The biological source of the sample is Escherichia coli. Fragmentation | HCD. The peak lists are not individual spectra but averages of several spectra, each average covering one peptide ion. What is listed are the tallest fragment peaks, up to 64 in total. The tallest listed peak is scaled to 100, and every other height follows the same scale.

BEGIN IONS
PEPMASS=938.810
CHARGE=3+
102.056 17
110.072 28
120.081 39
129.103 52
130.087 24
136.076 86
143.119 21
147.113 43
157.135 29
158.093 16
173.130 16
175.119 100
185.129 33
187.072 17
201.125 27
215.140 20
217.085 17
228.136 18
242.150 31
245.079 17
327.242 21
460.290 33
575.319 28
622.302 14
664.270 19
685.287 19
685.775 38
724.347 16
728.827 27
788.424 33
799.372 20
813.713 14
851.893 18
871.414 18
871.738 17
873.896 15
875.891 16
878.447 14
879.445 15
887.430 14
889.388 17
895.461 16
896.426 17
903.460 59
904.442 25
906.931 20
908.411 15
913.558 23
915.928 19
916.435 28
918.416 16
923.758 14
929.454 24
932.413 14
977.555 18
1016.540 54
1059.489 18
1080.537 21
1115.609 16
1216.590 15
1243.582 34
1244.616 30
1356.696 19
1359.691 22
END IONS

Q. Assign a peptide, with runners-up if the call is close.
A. LAGIN(deam)ASHLSDYLVDEVLDNVDLATR - almost certain, 99%

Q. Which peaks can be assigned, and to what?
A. y1+ = 175.119; y4+ = 460.290; y5+ = 575.319; y7+ = 788.424; y8+ = 903.460; y9+ = 1016.540; y10+ = 1115.609; y12+ = 1359.691; b2+ = 185.129; b3+ = 242.150; b11+ = 1080.537; b12+ = 1243.582; b12++ = 622.302; b13+ = 1356.696; y1-NH3+ = 158.093; a2+ = 157.135; internal LS-CO = 173.130; internal N(deam)A = 187.072; internal LS = 201.125; internal DE-CO = 217.085; internal DE = 245.079; Imm-E = 102.056; Imm-H = 110.072; Imm-Y = 136.076

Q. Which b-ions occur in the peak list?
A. b2, b3, b11, b12 and b13.

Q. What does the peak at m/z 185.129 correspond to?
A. Identity of m/z 185.129: b2+ - the first 2 residues (LA), charge 1+.

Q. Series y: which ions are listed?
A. y1, y4, y5, y7, y8, y9, y10 and y12.